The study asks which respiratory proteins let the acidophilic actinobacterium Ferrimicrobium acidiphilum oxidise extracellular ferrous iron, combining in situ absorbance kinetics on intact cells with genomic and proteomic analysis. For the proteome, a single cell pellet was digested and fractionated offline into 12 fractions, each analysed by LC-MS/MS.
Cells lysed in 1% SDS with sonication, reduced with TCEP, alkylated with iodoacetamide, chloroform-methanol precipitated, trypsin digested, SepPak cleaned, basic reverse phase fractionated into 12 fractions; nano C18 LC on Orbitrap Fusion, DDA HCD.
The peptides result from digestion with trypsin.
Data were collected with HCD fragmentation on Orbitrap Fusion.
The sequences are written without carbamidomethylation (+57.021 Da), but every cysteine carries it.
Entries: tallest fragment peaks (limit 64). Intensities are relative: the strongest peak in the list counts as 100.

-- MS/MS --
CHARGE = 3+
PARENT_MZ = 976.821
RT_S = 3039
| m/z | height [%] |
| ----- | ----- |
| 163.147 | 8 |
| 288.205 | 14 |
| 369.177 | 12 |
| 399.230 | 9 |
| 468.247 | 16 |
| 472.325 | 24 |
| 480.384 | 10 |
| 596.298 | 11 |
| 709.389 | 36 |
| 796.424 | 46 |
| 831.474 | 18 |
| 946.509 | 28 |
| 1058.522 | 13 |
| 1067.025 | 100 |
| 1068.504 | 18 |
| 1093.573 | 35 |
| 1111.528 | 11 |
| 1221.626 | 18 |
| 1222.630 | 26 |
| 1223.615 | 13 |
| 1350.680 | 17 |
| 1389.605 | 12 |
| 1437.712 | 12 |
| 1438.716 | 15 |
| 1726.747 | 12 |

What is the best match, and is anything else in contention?
1. GDPVVQLSPPLVCESEQFDEMVAILR [99%]

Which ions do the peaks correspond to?
288.205 = y2 | 369.177 = b4 | 468.247 = b5 | 472.325 = y4 | 596.298 = b6 | 709.389 = b7 | 796.424 = b8 | 831.474 = y7 | 946.509 = y8 | 1058.522 = y18-NH3^2+ | 1067.025 = y18^2+ | 1093.573 = y9 | 1221.626 = y10 | 1222.630 = y10 isotope | 1350.680 = y11 | 1437.712 = y12 | 1438.716 = y12 isotope | 1726.747 = y14

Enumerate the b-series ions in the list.
b4, b5, b6, b7 and b8.

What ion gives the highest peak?
The ion observed at m/z 1067.025 is y18^2+. It represents the last 18 residues (PPLVCESEQFDEMVAILR), charge 2+.

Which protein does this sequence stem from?
L-lysine--8-amino-7-oxononanoate transaminase (bioK1, A0A0D8FYE0), residues 418 to 443.

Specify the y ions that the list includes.
y2, y4, y7, y8, y9, y10, y11, y12, y14 and y18.